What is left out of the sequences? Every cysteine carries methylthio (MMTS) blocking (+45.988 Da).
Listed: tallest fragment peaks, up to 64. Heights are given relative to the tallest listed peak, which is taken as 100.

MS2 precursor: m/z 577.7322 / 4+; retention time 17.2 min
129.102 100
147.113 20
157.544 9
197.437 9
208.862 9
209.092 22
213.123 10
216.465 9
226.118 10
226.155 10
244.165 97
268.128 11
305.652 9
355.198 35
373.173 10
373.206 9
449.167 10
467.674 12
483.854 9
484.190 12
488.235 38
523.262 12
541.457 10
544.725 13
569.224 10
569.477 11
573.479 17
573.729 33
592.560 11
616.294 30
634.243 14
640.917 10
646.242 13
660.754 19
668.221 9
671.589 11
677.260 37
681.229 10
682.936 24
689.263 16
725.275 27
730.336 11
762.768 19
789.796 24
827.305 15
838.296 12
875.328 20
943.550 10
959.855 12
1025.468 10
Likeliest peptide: DKEQHKEEEEEENGADEPK with a calcium ion in place of two protons (+37.947 Da) (unlocalised) (90%)
Peak identities:
129.102 100 y1-H2O
147.113 20 y1
157.544 9 unassigned
197.437 9 unassigned
208.862 9 unassigned
209.092 22 unassigned
213.123 10 unassigned
216.465 9 unassigned
226.118 10 b2-H2O
226.155 10 y2-H2O
244.165 97 y2
268.128 11 unassigned
305.652 9 unassigned
355.198 35 y3-H2O
373.173 10 b3
373.206 9 y3
449.167 10 unassigned
467.674 12 unassigned
483.854 9 b11^3+
484.190 12 b11^3+ isotope
488.235 38 y4
523.262 12 internal KEQH
541.457 10 unassigned
544.725 13 unassigned
569.224 10 unassigned
569.477 11 unassigned
573.479 17 precursor-NH3^4+
573.729 33 precursor-NH3^4+ isotope
592.560 11 unassigned
616.294 30 y6
634.243 14 unassigned
640.917 10 unassigned
646.242 13 unassigned
660.754 19 b10^2+
668.221 9 unassigned
671.589 11 unassigned
677.260 37 unassigned
681.229 10 unassigned
682.936 24 unassigned
689.263 16 unassigned
725.275 27 b11^2+
730.336 11 y7
762.768 19 y13-H2O^2+
789.796 24 b12^2+
827.305 15 y14-NH3^2+
838.296 12 unassigned
875.328 20 b14^2+
943.550 10 unassigned
959.855 12 b16-NH3^2+
1025.468 10 unassigned

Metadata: Source species: Marchantia polymorpha. Digested with trypsin. Mass spectrometer Orbitrap Exploris 480, fragmentation HCD.